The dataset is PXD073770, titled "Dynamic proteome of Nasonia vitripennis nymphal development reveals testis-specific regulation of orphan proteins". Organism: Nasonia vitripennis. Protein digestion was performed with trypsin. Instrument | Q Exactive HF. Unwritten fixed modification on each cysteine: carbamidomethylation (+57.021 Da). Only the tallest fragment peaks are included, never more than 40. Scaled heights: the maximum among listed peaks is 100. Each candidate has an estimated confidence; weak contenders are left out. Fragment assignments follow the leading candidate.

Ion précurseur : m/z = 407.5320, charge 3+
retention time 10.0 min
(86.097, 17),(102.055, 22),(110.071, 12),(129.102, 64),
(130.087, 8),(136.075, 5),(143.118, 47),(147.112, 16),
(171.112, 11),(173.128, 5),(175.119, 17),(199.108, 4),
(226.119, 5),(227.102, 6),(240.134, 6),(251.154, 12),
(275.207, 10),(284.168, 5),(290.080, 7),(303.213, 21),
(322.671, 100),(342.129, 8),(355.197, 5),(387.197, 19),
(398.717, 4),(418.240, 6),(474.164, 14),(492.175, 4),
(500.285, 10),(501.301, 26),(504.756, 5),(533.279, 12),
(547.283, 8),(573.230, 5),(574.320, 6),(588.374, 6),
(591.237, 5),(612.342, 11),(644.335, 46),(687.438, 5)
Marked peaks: 147.112 = y1, 275.207 = y2, 501.301 = y4, 251.154 = y4^2+, 290.080 = b2, 492.175 = b4, 591.237 = b5, 129.102 = y1-H2O, 130.087 = y1-NH3, 474.164 = b4-H2O, 573.230 = b5-H2O, 102.055 = immonium E
Candidates, best first:
1. CETTVEPEKK	secure, 99%
Theoretical neutral mass: 1219.5755 Da | Precursor neutral mass: 1219.574 Da | Residues whose order the peaks leave open: C1-E2, P7-E8